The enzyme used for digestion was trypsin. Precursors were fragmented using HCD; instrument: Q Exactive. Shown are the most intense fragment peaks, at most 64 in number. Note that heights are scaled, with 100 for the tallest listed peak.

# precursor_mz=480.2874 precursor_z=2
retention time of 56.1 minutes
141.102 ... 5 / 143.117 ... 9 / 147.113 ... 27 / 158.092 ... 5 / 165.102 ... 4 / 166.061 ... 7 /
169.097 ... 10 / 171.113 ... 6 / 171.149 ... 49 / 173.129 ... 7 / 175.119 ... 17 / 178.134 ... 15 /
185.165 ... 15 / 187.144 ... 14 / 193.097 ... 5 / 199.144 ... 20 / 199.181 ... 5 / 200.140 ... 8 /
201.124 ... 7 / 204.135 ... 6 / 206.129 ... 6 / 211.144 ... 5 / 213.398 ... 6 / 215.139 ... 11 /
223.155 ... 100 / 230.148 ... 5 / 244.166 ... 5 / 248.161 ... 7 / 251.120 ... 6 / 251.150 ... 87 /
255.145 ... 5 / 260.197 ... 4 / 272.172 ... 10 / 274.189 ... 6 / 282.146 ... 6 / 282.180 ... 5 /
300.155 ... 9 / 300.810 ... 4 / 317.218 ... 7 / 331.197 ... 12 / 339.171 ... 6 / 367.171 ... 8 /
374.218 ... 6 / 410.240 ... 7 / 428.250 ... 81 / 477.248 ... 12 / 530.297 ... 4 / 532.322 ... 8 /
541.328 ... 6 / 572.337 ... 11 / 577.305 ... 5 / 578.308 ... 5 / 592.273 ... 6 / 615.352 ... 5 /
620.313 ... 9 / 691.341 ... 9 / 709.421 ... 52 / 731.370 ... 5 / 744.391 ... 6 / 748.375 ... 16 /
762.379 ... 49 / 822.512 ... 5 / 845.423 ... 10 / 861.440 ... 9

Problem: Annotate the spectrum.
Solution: 147.11 is y1+ | 331.20 is y3+ | 428.25 is y4+ | 541.33 is y5+ | 709.42 is y7+ | 822.51 is y8+ | 251.15 is b2+ | 532.32 is b5+ | 410.24 is y4-H2O+ | 223.16 is a2+ | 141.10 is int(PA-CO) | 169.10 is int(PA) | 211.14 is int(LP) | 282.15 is int(PPS) | 282.18 is int(LPA)

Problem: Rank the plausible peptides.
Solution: HLPALPPSK (prob. 0.99)
Likely co-fragmented peptide: VVAVDC[Carbamidomethyl]GIK, 2+, precursor 480.76. Ions: 199.14 is b2+ | 260.20 is y2+ | 317.22 is y3+ | 477.25 is y4+ | 592.27 is y5+ | 691.34 is y6+ | 762.38 is y7+